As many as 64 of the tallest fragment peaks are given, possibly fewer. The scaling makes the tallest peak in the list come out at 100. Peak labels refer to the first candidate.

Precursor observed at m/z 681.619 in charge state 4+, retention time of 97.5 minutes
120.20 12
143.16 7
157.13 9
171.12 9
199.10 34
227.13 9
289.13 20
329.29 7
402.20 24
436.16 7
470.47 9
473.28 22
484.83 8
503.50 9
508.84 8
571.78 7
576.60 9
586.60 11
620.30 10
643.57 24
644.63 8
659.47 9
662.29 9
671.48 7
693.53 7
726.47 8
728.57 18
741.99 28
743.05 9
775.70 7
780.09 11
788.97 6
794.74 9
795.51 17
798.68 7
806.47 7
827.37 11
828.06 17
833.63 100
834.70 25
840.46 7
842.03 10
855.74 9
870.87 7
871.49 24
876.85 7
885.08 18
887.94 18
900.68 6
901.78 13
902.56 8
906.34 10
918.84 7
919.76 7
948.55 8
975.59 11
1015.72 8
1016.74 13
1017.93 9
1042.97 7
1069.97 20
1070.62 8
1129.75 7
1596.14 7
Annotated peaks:
m/z 120.20: immonium F
m/z 157.13: y1-H2O
m/z 199.10: a2
m/z 227.13: b2
m/z 289.13: y3
m/z 402.20: y4
m/z 473.28: y5
m/z 586.60: y6
m/z 643.57: y7
m/z 644.63: y7 isotope
m/z 662.29: y13(2+)
m/z 726.47: b6
m/z 741.99: y14(2+)
m/z 798.68: y15(2+)
m/z 806.47: b7-NH3
m/z 827.37: y16(2+) or y23-H2O(3+)
m/z 870.87: y24(3+)
m/z 900.68: y17(2+)
m/z 975.59: b17(2+)
m/z 1015.72: y10
m/z 1069.97: b19(2+)
m/z 1596.14: y15
Rank 1: LLDERVPTFGIC[Carbamidomethyl]LGHQLMGLALGGR (prob. 99%)
Modifications: carbamidomethylation on C12 | Chemical formula: C120H199N35O33S2 | Theoretical neutral mass: 2722.4411 Da | Matched intensity: 37% | Bond coverage: 14 of 24 | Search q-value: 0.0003 | Observed mass: 2722.447 Da

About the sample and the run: Species: Methylorubrum extorquens PA1. Recorded for this sample: strain: PA1; material: bacterial cells. Protein cleavage by trypsin. The fragmentation method was HCD, and the measurements were made on Orbitrap Fusion. Low-resolution MS/MS; allow 0.5 m/z on fragment masses.